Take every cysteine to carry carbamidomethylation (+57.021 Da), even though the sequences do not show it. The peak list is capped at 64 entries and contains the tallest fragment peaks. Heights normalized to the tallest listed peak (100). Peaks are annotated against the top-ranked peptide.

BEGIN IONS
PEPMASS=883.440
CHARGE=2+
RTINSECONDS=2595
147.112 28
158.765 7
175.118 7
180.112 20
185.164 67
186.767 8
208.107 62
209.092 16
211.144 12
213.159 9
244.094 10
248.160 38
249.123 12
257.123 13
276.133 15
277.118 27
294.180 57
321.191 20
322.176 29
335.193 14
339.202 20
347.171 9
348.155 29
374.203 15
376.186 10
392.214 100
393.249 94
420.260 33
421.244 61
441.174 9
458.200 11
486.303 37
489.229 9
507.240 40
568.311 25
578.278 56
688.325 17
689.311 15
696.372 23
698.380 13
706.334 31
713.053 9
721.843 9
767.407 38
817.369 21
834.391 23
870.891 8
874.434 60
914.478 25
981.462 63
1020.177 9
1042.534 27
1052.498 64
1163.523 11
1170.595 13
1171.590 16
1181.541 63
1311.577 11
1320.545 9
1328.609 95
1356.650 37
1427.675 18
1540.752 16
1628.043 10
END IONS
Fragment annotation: 147.112: y1, 185.164: LV-CO internal, 208.107: b2-H2O, 209.092: b2-NH3, 211.144: PL internal, 213.159: LV internal, 244.094: ADG internal, 248.160: y2, 249.123: FE-CO internal, 257.123: QQ internal, 276.133: FQ internal, 277.118: FE internal, 321.191: b3-H2O, 322.176: b3-NH3, 335.193: y3, 339.202: b3, 347.171: AFQ internal, 348.155: FEA internal, 374.203: y4-H2O, 376.186: VFE internal, 392.214: y4, 420.260: b4-H2O, 421.244: b4-NH3, 489.229: y5-H2O, 507.240: y5, 568.311: b5-NH3, 578.278: y6, 688.325: y7-H2O, 689.311: y7-NH3, 696.372: b6-H2O, 706.334: y7, 767.407: b7-H2O, 817.369: y8-NH3, 834.391: y8, 874.434: precursor-H2O++, 914.478: b8-H2O, 981.462: y9, 1042.534: b9-H2O, 1052.498: y10, 1163.523: y11-H2O, 1170.595: b10-H2O, 1171.590: b10-H2O 13C, 1181.541: y11, 1311.577: y12-NH3, 1328.609: y12, 1356.650: b12-H2O, 1427.675: y13, 1540.752: y14
Proposed peptide: QPLVFEAFQQADGSTK
Confidence in the match: near certain, 99%
Modified residues: none
Explained intensity: 82%
Backbone bonds with an ion: 14 of 15
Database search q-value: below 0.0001
Precursor neutral mass: 1764.865 Da

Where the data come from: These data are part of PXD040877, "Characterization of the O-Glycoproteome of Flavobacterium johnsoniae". Sample organism: Flavobacterium johnsoniae UW101. Sample details: strain: UW101; extract: SDS-PAGE gel bands, trypsin digest. Proteins were subjected to digestion with trypsin. Mass spectrometer used: Orbitrap Fusion Lumos.